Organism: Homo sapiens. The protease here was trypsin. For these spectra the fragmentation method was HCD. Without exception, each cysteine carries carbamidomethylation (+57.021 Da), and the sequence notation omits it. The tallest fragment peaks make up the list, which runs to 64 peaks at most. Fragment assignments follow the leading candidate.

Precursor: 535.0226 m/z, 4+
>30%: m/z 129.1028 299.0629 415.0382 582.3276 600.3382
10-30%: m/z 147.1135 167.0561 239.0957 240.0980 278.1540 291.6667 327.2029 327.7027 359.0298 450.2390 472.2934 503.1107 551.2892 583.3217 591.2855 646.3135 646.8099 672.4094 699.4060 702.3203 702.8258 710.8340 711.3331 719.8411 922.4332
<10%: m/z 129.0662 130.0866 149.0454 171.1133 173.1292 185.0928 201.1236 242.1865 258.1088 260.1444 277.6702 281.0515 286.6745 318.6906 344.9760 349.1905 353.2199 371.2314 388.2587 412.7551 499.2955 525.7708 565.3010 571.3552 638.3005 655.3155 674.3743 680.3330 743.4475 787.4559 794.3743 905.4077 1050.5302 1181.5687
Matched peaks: y1 +K = 147.1135 | y2 +M = 278.1540 | y3 +A = 349.1905 | y4 +T = 450.2390 | y5 +T = 551.2892 | y6 +E = 680.3330 | y7 +N = 794.3743 | y8 +Q = 922.4332 | y9 +K = 1050.5302 | y9^2 = 525.7708 | y10 +M = 1181.5687 | y10^2 = 591.2855 | y11^2 +Q = 655.3155 | y12^2 +E = 719.8411 | b2 +KL = 242.1865 | b3 +E = 371.2314 | b4 +Q = 499.2955 | b5 +T = 600.3382 | b6 +V = 699.4060 | y1-H2O = 129.1028 | y1-NH3 = 130.0866 | y2-H2O = 260.1444 | y8-NH3 = 905.4077 | y11-H2O^2 = 646.3135 | y11-NH3^2 = 646.8099 | y12-H2O^2 = 710.8340 | y12-NH3^2 = 711.3331 | b3-H2O = 353.2199 | b5-H2O = 582.3276 | b5-H2O^2 = 291.6667 | internal TV-CO = 173.1292 | internal TV = 201.1236 | internal EQ-H2O = 240.0980 | internal EQ = 258.1088
Best hit: KLEQTVEQMKQNETTAMK
ID confidence: very high
Not ruled out: none in contention
Monoisotopic mass: 2136.0555 Da
Precursor error: +2.7 ppm
Protein: Calcium-binding and coiled-coil domain-containing protein 2 (CALCOCO2, Q13137)
Residues: 281-298
Species: Homo sapiens
Neutral mass: 2136.061 Da